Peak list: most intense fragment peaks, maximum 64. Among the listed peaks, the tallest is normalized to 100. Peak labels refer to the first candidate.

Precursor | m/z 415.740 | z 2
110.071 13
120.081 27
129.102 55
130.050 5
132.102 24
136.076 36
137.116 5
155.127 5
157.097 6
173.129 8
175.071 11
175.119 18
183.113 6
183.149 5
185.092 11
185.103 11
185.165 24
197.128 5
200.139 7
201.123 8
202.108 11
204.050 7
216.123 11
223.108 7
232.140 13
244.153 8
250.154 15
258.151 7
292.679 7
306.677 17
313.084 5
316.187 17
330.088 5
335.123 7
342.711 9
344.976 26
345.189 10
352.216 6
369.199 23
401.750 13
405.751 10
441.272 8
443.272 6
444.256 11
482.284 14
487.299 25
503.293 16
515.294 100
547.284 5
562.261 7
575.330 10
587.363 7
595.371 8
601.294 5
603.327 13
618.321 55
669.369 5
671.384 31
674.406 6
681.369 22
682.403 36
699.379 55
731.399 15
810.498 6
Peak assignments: 132.102 is y1; 316.187 is y3; 345.189 is b3; 444.256 is b4; 515.294 is b5; 258.151 is b5++; 306.677 is b6++; 699.379 is b7; 201.123 is y2-H2O; 681.369 is b7-H2O; 487.299 is a5; 671.384 is a7
Candidate sequences:
- TSRVAPSI: good
PTMs: none; Explained intensity: 33%; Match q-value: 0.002; Source protein: V-type proton ATPase 116 kDa subunit a 2 (ATP6V0A2, Q9Y487); Location: 616-623; Organism: Homo sapiens; Order taken from the database: T1-R3

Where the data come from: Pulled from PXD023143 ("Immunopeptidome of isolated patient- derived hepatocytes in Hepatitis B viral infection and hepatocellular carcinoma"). Species of origin: Homo sapiens. Sample conditions: extract: HLA-I bound peptides (immunoprecipitation). The peptides were analyzed without enzymatic digestion. MS/MS on Orbitrap Fusion Lumos, fragmentation by HCD.